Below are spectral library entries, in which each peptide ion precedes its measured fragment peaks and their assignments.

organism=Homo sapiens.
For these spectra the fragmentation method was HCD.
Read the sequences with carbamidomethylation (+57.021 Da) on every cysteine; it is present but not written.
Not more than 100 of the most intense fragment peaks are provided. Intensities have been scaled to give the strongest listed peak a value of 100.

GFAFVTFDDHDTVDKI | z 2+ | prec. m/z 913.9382
(120.081 35) <imm. F>; (129.102 20); (136.076 3); (147.113 4); (175.119 5)
(177.102 53) <a2>; (191.118 16); (201.123 5); (205.097 58) <b2>; (209.092 3)
(219.113 15); (219.149 12); (221.128 3); (226.118 11); (231.113 8)
(243.170 3) <y2-NH3>; (244.129 11); (247.144 6); (253.093 8); (259.144 4)
(260.197 12) <y2>; (276.134 100) <b3>; (304.165 6); (307.143 4); (318.181 4) <internal-AFV>
(321.160 4); (330.181 11) <internal-FVT-H2O>; (347.208 3); (348.192 5) <internal-FVT>; (352.166 3)
(368.120 7) <internal-DDH>; (375.201 7); (375.223 9) <y3>; (377.180 3); (378.181 11)
(395.208 15) <a4>; (406.213 3); (420.229 3); (423.202 14) <b4>; (448.255 2)
(449.255 3); (453.210 3) <internal-HDTV>; (469.167 3) <internal-DHDT>; (476.250 7); (483.147 7) <internal-DDHD>
(487.194 2); (494.273 5); (506.240 3); (515.188 3) <internal-FDDH>; (550.225 3)
(566.183 3); (568.237 9); (575.340 7) <y5>; (584.196 4); (588.241 5)
(616.234 4); (630.217 6); (639.314 3); (653.305 2) <y11(2+)>; (657.356 4)
(665.253 3); (683.262 6); (687.308 3); (690.368 4) <y6>; (696.332 4)
(713.254 4); (731.263 17); (798.290 3); (804.316 2); (812.320 4)
(814.300 7); (827.425 15) <y7>; (830.331 13); (832.312 11); (871.431 5)
(887.346 3); (897.411 4); (903.384 4); (926.385 3); (931.379 12)
(942.434 8); (943.456 2); (945.358 6); (1030.441 3); (1046.405 10)
(1057.454 7); (1058.482 3); (1073.432 3); (1145.447 5); (1151.622 4)
(1174.470 6); (1204.517 8); (1269.548 2); (1273.533 3); (1287.549 4)
(1292.508 4); (1305.558 23); (1305.712 3); (1404.620 10); (1551.673 3)
Confidence: near certain